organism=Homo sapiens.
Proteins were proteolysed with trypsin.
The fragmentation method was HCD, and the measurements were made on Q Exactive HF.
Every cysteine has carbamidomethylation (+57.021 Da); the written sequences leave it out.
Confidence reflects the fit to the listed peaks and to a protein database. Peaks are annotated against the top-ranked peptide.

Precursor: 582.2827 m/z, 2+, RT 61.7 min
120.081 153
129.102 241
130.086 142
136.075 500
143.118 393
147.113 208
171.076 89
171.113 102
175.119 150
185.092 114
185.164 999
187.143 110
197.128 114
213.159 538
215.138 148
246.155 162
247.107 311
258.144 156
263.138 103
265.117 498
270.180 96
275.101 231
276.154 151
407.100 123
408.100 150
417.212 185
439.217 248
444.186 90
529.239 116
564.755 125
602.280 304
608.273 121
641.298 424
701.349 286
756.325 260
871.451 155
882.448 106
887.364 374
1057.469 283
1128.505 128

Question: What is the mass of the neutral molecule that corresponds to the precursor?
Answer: Take the m/z, subtract 1.00728, multiply what remains by 2, and you get 1162.551 Da.

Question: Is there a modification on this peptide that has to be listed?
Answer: No, none.

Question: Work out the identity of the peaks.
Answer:
y_1 147.113
y_2 276.154
y_3 439.217
y_4 602.280
y_5 701.349
y_7 871.451
y_1-18 129.102
y_1-17 130.086
y_2-18 258.144
b_2-18 275.101
a_2 265.117
GIV internal 270.180
immonium Y 136.075

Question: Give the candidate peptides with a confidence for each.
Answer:
  EYGIVYYEK (prob. 99%)

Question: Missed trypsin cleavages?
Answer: No.

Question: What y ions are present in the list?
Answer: y1, y2, y3, y4, y5 and y7.

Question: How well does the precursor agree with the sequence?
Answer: With a calculated m/z of 582.2846, the error comes to -3.3 ppm.